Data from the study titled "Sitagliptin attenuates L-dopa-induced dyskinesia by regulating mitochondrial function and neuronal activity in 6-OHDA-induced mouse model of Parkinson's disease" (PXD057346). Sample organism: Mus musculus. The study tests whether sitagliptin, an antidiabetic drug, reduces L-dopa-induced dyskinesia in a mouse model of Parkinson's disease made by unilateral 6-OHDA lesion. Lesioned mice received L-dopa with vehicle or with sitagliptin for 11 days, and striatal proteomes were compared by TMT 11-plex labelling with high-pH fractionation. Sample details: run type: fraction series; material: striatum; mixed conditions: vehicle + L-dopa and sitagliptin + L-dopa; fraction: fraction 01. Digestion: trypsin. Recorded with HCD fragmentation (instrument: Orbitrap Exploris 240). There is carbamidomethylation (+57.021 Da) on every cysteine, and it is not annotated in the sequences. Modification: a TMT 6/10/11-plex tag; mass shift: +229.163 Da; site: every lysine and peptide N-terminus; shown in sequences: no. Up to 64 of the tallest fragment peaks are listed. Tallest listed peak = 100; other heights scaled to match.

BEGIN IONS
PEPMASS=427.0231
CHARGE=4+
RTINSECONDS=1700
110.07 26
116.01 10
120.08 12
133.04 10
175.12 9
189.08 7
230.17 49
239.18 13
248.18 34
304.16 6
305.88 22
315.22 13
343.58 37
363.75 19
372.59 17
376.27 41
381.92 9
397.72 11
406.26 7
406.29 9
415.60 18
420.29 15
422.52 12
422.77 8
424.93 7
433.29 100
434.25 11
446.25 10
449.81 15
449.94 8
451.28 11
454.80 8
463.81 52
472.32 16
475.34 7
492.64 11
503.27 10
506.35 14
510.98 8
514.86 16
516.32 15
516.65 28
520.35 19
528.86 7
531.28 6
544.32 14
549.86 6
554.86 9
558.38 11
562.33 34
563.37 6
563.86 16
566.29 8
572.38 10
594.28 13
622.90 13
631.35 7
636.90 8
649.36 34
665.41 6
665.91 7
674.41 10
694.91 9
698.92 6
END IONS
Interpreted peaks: 376.27 (y1), 433.29 (y2), 562.33 (y3), 649.36 (y4), 472.32 (b4 2+), 315.22 (b4 3+), 528.86 (b5 2+), 572.38 (b6 2+), 381.92 (b6 3+), 636.90 (b7 2+), 424.93 (b7 3+), 665.41 (b8 2+), 544.32 (y3-H2O), 631.35 (y4-H2O), 363.75 (b2-NH3 2+), 420.29 (b3-NH3 2+), 463.81 (b4-NH3 2+), 520.35 (b5-NH3 2+), 563.37 (b6-H2O 2+), 563.86 (b6-NH3 2+), 422.52 (precursor-H2O 4+), 422.77 (precursor-NH3 4+), 230.17 (cleaved tag), 665.91 (b8 2+ iso1)
Possible sequences:
1. RKLSLSEGK: confident
Modifications: only the fixed ones | Calculated monoisotopic mass: 1704.0866 Da | Bonds covered: 5 of 8 | Species: Mus musculus | Measured neutral mass: 1704.063 Da | Order taken from the database: R1-S4